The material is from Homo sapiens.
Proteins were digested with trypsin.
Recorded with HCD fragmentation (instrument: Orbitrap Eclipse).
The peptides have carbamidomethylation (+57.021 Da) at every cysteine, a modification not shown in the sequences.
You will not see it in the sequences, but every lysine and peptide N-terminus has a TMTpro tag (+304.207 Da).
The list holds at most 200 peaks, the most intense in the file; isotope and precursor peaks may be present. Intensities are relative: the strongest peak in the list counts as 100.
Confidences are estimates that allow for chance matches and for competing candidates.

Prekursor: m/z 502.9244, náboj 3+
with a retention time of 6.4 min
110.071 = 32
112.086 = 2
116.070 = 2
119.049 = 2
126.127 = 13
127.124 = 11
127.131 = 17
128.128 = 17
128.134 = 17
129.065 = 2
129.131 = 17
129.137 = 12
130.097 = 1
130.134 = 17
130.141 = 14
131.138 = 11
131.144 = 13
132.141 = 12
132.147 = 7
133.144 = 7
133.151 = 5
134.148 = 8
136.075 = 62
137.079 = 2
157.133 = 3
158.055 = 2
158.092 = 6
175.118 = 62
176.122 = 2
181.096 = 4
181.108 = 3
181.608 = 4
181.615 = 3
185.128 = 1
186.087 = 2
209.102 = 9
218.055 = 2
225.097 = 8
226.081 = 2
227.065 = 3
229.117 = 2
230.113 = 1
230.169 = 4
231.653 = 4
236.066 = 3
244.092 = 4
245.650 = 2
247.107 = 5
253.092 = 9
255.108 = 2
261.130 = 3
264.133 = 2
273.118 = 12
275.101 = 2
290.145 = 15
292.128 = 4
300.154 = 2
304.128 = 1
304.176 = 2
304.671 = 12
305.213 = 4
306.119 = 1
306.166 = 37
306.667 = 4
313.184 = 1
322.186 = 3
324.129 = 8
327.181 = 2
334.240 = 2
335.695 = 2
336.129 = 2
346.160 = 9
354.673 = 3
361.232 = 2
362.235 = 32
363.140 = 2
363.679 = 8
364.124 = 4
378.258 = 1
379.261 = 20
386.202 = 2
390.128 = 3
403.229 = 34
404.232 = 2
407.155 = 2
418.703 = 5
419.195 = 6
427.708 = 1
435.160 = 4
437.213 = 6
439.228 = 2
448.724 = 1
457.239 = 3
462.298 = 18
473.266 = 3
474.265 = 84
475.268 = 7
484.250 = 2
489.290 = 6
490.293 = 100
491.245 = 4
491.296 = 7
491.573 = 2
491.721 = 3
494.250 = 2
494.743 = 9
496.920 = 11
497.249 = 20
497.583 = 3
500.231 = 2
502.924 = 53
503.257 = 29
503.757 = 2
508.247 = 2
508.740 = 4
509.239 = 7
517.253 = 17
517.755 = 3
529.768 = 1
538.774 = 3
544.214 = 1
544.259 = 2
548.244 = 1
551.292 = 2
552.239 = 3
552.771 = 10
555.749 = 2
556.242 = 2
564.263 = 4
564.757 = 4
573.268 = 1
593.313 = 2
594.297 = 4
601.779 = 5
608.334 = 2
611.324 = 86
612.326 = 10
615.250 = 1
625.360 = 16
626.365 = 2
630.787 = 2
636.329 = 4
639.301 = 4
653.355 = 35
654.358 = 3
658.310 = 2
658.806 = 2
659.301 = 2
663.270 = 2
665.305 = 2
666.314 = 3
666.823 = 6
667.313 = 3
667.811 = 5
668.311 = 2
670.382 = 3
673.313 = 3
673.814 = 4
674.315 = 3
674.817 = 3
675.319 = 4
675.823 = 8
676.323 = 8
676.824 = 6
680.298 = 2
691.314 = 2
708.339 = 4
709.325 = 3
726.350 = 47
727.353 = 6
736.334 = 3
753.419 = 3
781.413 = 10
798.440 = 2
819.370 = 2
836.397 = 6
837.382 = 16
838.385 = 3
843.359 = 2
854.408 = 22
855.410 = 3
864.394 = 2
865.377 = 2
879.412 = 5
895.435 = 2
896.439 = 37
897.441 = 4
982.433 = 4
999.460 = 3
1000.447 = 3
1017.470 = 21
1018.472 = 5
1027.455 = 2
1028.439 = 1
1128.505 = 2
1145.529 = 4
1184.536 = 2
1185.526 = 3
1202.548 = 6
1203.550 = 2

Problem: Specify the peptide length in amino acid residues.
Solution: Number of residues: 10.

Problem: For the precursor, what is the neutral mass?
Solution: Taking the proton mass 1.00728 off the m/z and then multiplying by 3 gives 1505.751 Da.

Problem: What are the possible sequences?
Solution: GQYQDHAIDR (secure)

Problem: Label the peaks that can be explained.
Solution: H immonium 110.071; R-NH3 immonium 112.086; reporter 126.127; reporter 127.124; reporter 127.131; reporter 128.128; reporter 128.134; reporter 129.131; reporter 129.137; reporter 130.134; reporter 130.141; reporter 131.138; reporter 131.144; reporter 132.141; reporter 132.147; reporter 133.144; reporter 133.151; reporter 134.148; Y immonium 136.075; Y immonium M+1 137.079; AI-CO internal 157.133; y1-NH3 158.092; y1 175.118; y1 M+1 176.122; HA-CO internal 181.108; AI internal 185.128; HA internal 209.102; DH-CO internal 225.097; ID internal 229.117; QD internal 244.092; DH internal 253.092; QY-CO internal 264.133; y2-NH3 273.118; y2 290.145; QY internal 292.128; AID internal 300.154; whole tag 305.213; y5++ 306.166; y5++ M+1 306.667; HAI internal 322.186; DHA internal 324.129; a1 334.240; y6-H2O++ 354.673; b1 362.235; y6++ 363.679; y3-NH3 386.202; y3 403.229; y3 M+1 404.232; YQD internal 407.155; y7-H2O++ 418.703; y7-NH3++ 419.195; y7++ 427.708; DHAI internal 437.213; y4-NH3 457.239; a2 462.298; b2-NH3 473.266; y4 474.265; y4 M+1 475.268; b2 490.293; b2 M+1 491.296; prec-H2O+++ 496.920; prec-NH3+++ 497.249; prec-NH3+++ M+1 497.583; y8-H2O++ 500.231; prec+++ 502.924; prec+++ M+1 503.257; b6-H2O++ 508.247; b6-NH3++ 508.740; y8++ 509.239; b6++ 517.253; b6++ M+1 517.755; YQDH internal 544.214; b7-NH3++ 544.259; b7++ 552.771; y9-H2O++ 564.263; y9-NH3++ 564.757; y9++ 573.268; y5-H2O 593.313; y5-NH3 594.297; y5 611.324; y5 M+1 612.326; a3 625.360; a3 M+1 626.365; b3-NH3 636.329; b3 653.355; b3 M+1 654.358; b9-NH3++ 658.310; b9++ 666.823; y6-H2O 708.339; y6-NH3 709.325; y6 726.350; y6 M+1 727.353; a4 753.419; b4 781.413; y7-H2O 836.397; y7-NH3 837.382; y7-NH3 M+1 838.385; y7 854.408; y7 M+1 855.410; b5-NH3 879.412; b5 896.439; b5 M+1 897.441; y8-H2O 999.460; y8-NH3 1000.447; y8 1017.470; y8 M+1 1018.472; y9-NH3 1128.505; y9 1145.529

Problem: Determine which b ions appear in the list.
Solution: b1, b2, b3, b4, b5, b6, b7 and b9.